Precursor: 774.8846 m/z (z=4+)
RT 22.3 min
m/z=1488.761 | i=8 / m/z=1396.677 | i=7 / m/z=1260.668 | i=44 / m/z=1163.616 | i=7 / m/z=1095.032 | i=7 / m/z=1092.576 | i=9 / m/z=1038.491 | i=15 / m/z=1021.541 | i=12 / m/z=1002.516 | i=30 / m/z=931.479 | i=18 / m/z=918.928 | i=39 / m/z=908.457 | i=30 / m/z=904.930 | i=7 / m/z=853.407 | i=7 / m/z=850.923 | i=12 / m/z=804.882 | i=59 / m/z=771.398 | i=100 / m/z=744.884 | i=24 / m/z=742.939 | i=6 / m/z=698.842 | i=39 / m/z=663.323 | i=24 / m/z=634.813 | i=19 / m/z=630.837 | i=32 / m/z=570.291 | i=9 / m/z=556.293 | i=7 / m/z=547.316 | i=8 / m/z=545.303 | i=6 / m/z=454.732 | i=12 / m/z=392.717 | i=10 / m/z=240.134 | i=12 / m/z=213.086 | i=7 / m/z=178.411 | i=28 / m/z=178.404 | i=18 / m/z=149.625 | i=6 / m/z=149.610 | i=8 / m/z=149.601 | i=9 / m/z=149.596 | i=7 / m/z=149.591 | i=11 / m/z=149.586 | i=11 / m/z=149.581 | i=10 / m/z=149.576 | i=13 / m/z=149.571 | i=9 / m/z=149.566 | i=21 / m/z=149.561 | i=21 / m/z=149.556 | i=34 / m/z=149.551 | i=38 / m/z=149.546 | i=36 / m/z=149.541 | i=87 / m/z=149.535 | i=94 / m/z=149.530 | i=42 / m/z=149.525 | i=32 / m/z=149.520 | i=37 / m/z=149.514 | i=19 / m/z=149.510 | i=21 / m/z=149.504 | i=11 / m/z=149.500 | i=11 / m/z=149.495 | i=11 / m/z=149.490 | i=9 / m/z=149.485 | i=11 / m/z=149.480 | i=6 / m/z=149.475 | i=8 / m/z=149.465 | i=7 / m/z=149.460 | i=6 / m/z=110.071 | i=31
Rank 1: [TMTpro]-GQGPSAEAHEGAPDPMPAALHPEEVAAR (secure)
PTMs: a TMTpro tag on the N-terminus; Explained intensity: 47%; Cleavages seen: 16 of 27; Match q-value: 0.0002; Source protein: Ribonucleoprotein PTB-binding 2 (RAVER2, Q9HCJ3); Position in protein: 30-57; Taxon: Homo sapiens; Precursor neutral mass: 3095.509 Da
Explained peaks:
m/z=1488.761 | i=8 | annotation=y(14) / m/z=1396.677 | i=7 | annotation=b(12) / m/z=1260.668 | i=44 | annotation=y(12) / m/z=1163.616 | i=7 | annotation=y(11) / m/z=1095.032 | i=7 | annotation=b(20) 2+ / m/z=1092.576 | i=9 | annotation=y(10) / m/z=1038.491 | i=15 | annotation=b(19) 2+ / m/z=1021.541 | i=12 | annotation=y(9) / m/z=1002.516 | i=30 | annotation=b(8) / m/z=931.479 | i=18 | annotation=b(7) / m/z=918.928 | i=39 | annotation=b(16) 2+ / m/z=908.457 | i=30 | annotation=y(8) / m/z=904.930 | i=7 | annotation=none / m/z=853.407 | i=7 | annotation=b(15) 2+ / m/z=850.923 | i=12 | annotation=y(16) 2+ / m/z=804.882 | i=59 | annotation=b(14) 2+ / m/z=771.398 | i=100 | annotation=y(7) / m/z=744.884 | i=24 | annotation=y(14) 2+ / m/z=742.939 | i=6 | annotation=none / m/z=698.842 | i=39 | annotation=b(12) 2+ / m/z=663.323 | i=24 | annotation=b(11) 2+ / m/z=634.813 | i=19 | annotation=b(10) 2+ / m/z=630.837 | i=32 | annotation=y(12) 2+ / m/z=570.291 | i=9 | annotation=b(9) 2+ / m/z=556.293 | i=7 | annotation=none / m/z=547.316 | i=8 | annotation=b(3) / m/z=545.303 | i=6 | annotation=y(5) / m/z=454.732 | i=12 | annotation=y(8) 2+ / m/z=392.717 | i=10 | annotation=none / m/z=240.134 | i=12 | annotation=PAA internal / m/z=213.086 | i=7 | annotation=PD internal / m/z=178.411 | i=28 | annotation=none / m/z=178.404 | i=18 | annotation=none / m/z=149.625 | i=6 | annotation=none / m/z=149.610 | i=8 | annotation=none / m/z=149.601 | i=9 | annotation=none / m/z=149.596 | i=7 | annotation=none / m/z=149.591 | i=11 | annotation=none / m/z=149.586 | i=11 | annotation=none / m/z=149.581 | i=10 | annotation=none / m/z=149.576 | i=13 | annotation=none / m/z=149.571 | i=9 | annotation=none / m/z=149.566 | i=21 | annotation=none / m/z=149.561 | i=21 | annotation=none / m/z=149.556 | i=34 | annotation=none / m/z=149.551 | i=38 | annotation=none / m/z=149.546 | i=36 | annotation=none / m/z=149.541 | i=87 | annotation=none / m/z=149.535 | i=94 | annotation=none / m/z=149.530 | i=42 | annotation=none / m/z=149.525 | i=32 | annotation=none / m/z=149.520 | i=37 | annotation=none / m/z=149.514 | i=19 | annotation=none / m/z=149.510 | i=21 | annotation=none / m/z=149.504 | i=11 | annotation=none / m/z=149.500 | i=11 | annotation=none / m/z=149.495 | i=11 | annotation=none / m/z=149.490 | i=9 | annotation=none / m/z=149.485 | i=11 | annotation=none / m/z=149.480 | i=6 | annotation=none / m/z=149.475 | i=8 | annotation=none / m/z=149.465 | i=7 | annotation=none / m/z=149.460 | i=6 | annotation=none / m/z=110.071 | i=31 | annotation=H immonium

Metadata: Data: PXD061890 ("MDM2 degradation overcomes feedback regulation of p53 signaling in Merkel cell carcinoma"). Sample origin: Homo sapiens. The protease used was trypsin. Spectra from Orbitrap Fusion Lumos, fragmentation method HCD.